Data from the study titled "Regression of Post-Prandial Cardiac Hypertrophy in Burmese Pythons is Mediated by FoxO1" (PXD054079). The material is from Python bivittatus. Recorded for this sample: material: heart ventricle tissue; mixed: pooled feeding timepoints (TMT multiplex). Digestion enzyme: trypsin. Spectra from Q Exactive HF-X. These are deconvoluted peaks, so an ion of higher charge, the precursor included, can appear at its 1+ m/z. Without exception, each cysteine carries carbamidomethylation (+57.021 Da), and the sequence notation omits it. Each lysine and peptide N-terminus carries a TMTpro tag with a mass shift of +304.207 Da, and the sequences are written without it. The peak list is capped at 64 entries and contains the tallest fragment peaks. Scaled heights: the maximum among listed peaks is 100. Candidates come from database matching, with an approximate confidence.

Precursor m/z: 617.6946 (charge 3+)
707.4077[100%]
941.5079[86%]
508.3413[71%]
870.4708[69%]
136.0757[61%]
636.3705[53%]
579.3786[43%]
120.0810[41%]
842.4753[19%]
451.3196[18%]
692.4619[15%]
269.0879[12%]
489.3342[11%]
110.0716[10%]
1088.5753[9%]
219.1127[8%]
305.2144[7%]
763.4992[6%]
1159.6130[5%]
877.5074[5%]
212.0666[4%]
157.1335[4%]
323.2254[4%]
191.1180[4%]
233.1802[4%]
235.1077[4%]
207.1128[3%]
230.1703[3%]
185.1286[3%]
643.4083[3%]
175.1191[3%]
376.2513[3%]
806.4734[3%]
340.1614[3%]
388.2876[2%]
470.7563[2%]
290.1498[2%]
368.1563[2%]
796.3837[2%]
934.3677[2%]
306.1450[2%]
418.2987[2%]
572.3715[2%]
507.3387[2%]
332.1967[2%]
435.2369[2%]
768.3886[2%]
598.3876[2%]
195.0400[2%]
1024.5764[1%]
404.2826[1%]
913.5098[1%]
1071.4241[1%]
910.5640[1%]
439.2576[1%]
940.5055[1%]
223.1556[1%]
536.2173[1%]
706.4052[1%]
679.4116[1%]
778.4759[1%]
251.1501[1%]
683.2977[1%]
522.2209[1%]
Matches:
1. ALM[Oxidation]AYAFALAGK, 99%
Formula: C74[13C]14H141N15[15N]4O21S | Monoisotopic mass: 1850.0621 Da | Error: -0.1 ppm
Assignments: 120.0810 -> imm(F), 136.0757 -> imm(Y), 157.1335 -> internal AL-CO, 185.1286 -> internal AL, 191.1180 -> internal AF-CO, 207.1128 -> internal AY-CO, 219.1127 -> internal AF, 235.1077 -> internal AY, 290.1498 -> internal AFA, 305.2144 -> cleaved tag, 306.1450 -> internal AYA, 332.1967 -> internal FAL, 376.2513 -> b1, 451.3196 -> y1, 489.3342 -> b2, 508.3413 -> y2, 572.3715 -> b3-CH4SO, 579.3786 -> y3, 636.3705 -> b3, 643.4083 -> b4-CH4SO, 679.4116 -> a4, 692.4619 -> y4, 707.4077 -> b4, 763.4992 -> y5, 806.4734 -> b5-CH4SO, 842.4753 -> a5, 870.4708 -> b5, 877.5074 -> b6-CH4SO, 910.5640 -> y6, 913.5098 -> a6, 941.5079 -> b6, 1024.5764 -> b7-CH4SO, 1088.5753 -> b7, 1159.6130 -> b8